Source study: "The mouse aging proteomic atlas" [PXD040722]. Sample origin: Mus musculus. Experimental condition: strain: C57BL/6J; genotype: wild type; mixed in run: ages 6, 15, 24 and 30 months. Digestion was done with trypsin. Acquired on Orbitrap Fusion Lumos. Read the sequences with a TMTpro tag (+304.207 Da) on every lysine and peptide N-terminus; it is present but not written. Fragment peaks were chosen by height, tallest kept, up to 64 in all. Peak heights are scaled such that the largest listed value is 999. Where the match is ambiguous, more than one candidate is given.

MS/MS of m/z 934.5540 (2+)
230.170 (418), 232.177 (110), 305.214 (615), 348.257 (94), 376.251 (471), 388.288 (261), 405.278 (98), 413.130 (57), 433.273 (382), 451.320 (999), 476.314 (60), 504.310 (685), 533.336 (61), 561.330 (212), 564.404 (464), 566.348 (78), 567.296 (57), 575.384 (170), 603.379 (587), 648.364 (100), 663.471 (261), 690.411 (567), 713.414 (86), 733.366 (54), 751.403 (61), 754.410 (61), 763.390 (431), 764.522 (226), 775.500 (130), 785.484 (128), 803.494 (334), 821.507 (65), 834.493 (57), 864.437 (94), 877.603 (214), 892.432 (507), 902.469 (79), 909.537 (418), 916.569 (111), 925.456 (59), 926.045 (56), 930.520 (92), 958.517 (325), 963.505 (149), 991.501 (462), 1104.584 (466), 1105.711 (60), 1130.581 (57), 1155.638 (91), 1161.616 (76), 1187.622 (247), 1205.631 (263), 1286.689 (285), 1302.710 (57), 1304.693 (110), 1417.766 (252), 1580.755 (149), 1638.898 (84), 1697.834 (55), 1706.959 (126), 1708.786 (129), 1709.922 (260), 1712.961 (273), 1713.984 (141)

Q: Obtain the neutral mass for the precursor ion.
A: Result 1867.093 Da; calc: (m/z − 1.00728) × 2.

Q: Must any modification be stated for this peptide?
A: No.

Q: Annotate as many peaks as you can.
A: 451.320 y1, 305.214 tag ion, 892.432 b5, 1104.584 b7, 564.404 y2, 991.501 b6, 763.390 b4, 433.273 b1, 1286.689 b9-H2O, 1205.631 b8, 663.471 y3, 1187.622 b8-H2O, 764.522 y4, 877.603 y5, 561.330 b2, 963.505 a6, 1304.693 b9, 648.364 b3, 405.278 a1, 864.437 a5, 533.336 a2, 1105.711 y7, 926.045 p-NH3++

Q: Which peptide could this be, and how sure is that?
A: QQSDEVLTVIK
Confidence: 0.99

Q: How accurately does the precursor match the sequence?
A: Theory gives m/z 934.5529; the error is then +1.2 ppm.

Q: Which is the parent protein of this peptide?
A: Spondin-1 (Spon1, Q8VCC9), residues 274 to 284 (not unique: other genes encoding it, 1).